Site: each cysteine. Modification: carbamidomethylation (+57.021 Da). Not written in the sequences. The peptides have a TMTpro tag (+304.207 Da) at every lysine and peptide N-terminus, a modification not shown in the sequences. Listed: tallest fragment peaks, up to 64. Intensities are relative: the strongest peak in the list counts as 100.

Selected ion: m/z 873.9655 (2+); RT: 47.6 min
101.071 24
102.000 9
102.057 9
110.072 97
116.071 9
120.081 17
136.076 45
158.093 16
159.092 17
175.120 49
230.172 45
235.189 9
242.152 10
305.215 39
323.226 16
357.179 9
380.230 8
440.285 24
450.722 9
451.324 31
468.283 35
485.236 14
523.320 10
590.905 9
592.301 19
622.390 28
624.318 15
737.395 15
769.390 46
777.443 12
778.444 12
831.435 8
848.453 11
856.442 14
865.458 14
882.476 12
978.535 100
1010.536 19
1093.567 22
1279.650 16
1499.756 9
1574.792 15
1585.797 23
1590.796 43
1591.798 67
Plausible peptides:
* YWDIQIGYQTR (99%)
PTMs: only the fixed ones
Monoisotopic mass: 1745.9062 Da
Bonds covered: 7 of 10
From protein: Thrombospondin type-1 domain-containing protein 7A (Thsd7a, Q69ZU6)
Protein positions: 305-315
Measured neutral mass: 1745.916 Da
Order not fixed by the main ion series: G7-T10
Annotated peaks: 978.535 [y8] | 175.120 [y1] | 769.390 [b3] | 136.076 [immonium Y] | 305.215 [cleaved tag] | 468.283 [b1] | 101.071 [immonium Q] | 440.285 [a1] | 1093.567 [y9] | 1010.536 [b5] | 159.092 [immonium W] | 1279.650 [y10] | 158.093 [y1-NH3] | 624.318 [y5] | 737.395 [y6] | 865.458 [y7] | 882.476 [b4] | 242.152 [int(IQ)] | 357.179 [int(DIQ)]

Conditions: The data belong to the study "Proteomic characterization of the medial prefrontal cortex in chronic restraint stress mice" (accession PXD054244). The sample comes from Mus musculus. Sample details: material: medial prefrontal cortex. The digestion used trypsin. Tandem mass spectra were obtained on Orbitrap Fusion Lumos.